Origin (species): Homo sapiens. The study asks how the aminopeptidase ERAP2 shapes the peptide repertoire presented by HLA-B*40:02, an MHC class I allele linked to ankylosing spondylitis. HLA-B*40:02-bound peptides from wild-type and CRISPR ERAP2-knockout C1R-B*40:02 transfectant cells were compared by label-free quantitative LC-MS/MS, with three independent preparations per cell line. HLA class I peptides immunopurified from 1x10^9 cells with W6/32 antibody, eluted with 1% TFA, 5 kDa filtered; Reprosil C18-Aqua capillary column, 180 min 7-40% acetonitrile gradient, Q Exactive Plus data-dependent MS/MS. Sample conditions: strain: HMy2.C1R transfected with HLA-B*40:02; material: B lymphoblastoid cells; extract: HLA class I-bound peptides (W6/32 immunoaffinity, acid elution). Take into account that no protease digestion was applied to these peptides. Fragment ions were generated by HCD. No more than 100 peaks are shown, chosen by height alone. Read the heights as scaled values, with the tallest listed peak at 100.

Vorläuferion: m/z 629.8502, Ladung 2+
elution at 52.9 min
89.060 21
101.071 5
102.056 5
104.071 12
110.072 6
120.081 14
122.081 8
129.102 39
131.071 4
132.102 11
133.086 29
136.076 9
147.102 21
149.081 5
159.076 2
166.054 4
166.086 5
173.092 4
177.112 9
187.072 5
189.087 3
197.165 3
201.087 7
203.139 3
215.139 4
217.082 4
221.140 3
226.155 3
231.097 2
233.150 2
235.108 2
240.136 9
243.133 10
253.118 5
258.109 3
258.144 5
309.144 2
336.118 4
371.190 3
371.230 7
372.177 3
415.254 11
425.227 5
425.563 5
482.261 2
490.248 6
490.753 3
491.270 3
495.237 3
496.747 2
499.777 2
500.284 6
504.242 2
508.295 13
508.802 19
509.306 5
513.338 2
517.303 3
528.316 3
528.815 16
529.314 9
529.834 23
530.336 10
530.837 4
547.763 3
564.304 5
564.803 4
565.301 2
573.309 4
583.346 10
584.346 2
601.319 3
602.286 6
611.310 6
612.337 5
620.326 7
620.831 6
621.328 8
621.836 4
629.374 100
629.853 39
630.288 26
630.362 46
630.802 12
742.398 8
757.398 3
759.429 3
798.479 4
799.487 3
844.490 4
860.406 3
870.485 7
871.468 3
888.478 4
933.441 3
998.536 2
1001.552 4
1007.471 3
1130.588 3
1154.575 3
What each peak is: y1 at 132.102, y4 at 517.303, y6 at 759.429, y7 at 888.478, y8 at 1001.552, y9 at 1130.588, b2 at 258.144, b3 at 371.230, b6 at 742.398, b7 at 870.485, b8 at 998.536, b8++ at 499.777, b9++ at 564.304, y2-H2O at 243.133, y3-H2O at 371.190, y3-NH3 at 372.177, b2-H2O at 240.136, b4-H2O at 482.261, b5-H2O at 611.310, b8-NH3++ at 491.270, precursor-NH3++ at 621.328, Q immonium at 101.071, E immonium at 102.056, b9++ M+1 at 564.803, b9++ M+2 at 565.301
Candidate: KEIEELKQEL
Match confidence: secure, 99%
Modified residues: none
Chemical formula: C55H95N13O20
Calculated monoisotopic mass: 1257.6816 Da
Precursor mass error: +3.3 ppm
Share of listed intensity explained: 15%
Cleavages seen: 8 of 9
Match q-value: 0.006
Organism: Homo sapiens
Order not fixed by the main ion series: E5-L6